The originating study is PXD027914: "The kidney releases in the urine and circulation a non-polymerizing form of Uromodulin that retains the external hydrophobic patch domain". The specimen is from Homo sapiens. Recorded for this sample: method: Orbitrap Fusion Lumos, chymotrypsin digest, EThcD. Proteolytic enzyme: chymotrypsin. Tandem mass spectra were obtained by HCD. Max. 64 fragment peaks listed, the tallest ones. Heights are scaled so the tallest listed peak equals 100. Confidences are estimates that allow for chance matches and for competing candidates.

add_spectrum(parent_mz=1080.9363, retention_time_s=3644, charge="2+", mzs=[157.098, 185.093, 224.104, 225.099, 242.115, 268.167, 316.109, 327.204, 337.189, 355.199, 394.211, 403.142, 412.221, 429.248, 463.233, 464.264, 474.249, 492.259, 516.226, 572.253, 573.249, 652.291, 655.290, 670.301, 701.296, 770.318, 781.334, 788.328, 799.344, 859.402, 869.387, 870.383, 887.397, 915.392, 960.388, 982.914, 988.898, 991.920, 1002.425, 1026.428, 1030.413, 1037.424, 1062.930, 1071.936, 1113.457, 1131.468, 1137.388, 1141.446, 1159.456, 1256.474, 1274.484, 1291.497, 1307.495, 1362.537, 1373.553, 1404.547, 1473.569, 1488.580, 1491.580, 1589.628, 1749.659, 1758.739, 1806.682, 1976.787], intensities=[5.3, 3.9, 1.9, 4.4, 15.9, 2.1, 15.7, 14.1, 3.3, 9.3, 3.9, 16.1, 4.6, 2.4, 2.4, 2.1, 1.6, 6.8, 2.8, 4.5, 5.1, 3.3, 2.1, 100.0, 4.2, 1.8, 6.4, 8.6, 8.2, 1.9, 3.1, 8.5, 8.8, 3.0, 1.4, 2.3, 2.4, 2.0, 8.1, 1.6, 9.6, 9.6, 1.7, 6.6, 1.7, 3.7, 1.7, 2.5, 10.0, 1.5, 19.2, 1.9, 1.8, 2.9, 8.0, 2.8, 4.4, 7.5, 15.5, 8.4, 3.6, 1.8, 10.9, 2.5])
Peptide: SPGLGC[+57.0215]TDVDEC[+57.0215]AEPGLSHC[+57.0215] (prob. 0.99)
PTMs: carbamidomethylation on C6, carbamidomethylation on C12 and carbamidomethylation on C20
Theoretical neutral mass: 2159.8558 Da
Explained intensity: 94%
Bonds covered: 19 of 19
Protein: Uromodulin (UMOD, P07911)
Residues the ladder does not order: none
Fragment annotation:
y2 316.109
y3 403.142
y4 516.226
y5 573.249
y6 670.301
y7 799.344
y8 870.383
y9 1030.413
y10 1159.456
y11 1274.484
y12 1373.553
y13 1488.580
y14 1589.628
y15 1749.659
y16 1806.682
y17^2+ 960.388
y18 1976.787
y18^2+ 988.898
y19^2+ 1037.424
b2 185.093
b3 242.115
b4 355.199
b5 412.221
b6 572.253
b8 788.328
b9 887.397
b10 1002.425
b11 1131.468
b12 1291.497
b13 1362.537
b14 1491.580
b17 1758.739
b19^2+ 991.920
y6-H2O 652.291
y7-H2O 781.334
y10-H2O 1141.446
y11-H2O 1256.474
b3-H2O 224.104
b4-H2O 337.189
b5-H2O 394.211
b7-H2O 655.290
b8-H2O 770.318
b9-H2O 869.387
b11-H2O 1113.457
b14-H2O 1473.569
b19-H2O^2+ 982.914
a2 157.098
a4 327.204
a9 859.402
p-H2O^2+ 1071.936
int(SH) 225.099
int(PGL) 268.167
int(PGLSH) 492.259